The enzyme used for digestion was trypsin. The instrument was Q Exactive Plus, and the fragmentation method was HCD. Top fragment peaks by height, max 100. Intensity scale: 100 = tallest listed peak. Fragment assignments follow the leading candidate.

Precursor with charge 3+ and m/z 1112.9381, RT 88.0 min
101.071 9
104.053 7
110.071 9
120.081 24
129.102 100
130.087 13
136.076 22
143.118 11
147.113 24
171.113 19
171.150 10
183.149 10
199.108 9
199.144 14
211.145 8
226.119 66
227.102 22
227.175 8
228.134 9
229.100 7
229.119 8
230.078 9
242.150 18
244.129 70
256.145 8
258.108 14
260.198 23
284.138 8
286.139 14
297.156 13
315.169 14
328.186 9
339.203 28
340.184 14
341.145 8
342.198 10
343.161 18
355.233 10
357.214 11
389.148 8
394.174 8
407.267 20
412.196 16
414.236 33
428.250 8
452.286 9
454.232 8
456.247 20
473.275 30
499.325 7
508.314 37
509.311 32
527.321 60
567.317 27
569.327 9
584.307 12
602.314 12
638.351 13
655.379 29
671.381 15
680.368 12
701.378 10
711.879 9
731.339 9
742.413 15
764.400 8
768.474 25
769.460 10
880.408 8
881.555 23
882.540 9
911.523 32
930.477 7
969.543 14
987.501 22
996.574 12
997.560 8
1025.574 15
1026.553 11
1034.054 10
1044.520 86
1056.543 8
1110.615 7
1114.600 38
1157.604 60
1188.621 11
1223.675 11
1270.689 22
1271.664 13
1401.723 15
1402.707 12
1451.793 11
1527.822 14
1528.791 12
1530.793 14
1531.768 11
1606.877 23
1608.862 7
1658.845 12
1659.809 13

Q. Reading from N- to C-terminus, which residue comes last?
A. Lysine, K.

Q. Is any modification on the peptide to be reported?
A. Yes. Modification list: oxidation on M24.

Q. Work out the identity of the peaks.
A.
101.071: immonium Q
104.053: immonium M
120.081: immonium F
129.102: y1-H2O
130.087: y1-NH3
143.118: a2
147.113: y1
171.113: b2
199.108: b4-NH3++
228.134: int. IGG
260.198: y2
286.139: b3
315.169: int. ADK
343.161: int. VNE
355.233: int. IQL
357.214: int. DKI
407.267: y3
414.236: b4
428.250: int. ADKI
456.247: int. NLLD
499.325: a5
508.314: y4
509.311: b5-H2O
527.321: b5
638.351: b6-NH3
655.379: b6
701.378: y13++
881.555: b8
930.477: y8
987.501: y9
1034.054: b18++
1044.520: y10
1157.604: y11
1223.675: b23-H2O++
1270.689: y12
1401.723: y13

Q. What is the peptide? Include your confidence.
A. VADKIQLIENLLDKVNEMIIGGGM(ox)AFTFLK (confident, 98%)

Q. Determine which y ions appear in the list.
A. y1, y2, y3, y4, y8, y9, y10, y11, y12 and y13.

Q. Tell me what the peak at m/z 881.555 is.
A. m/z 881.555 = b8; the first 8 residues (VADKIQLI), charge 1+.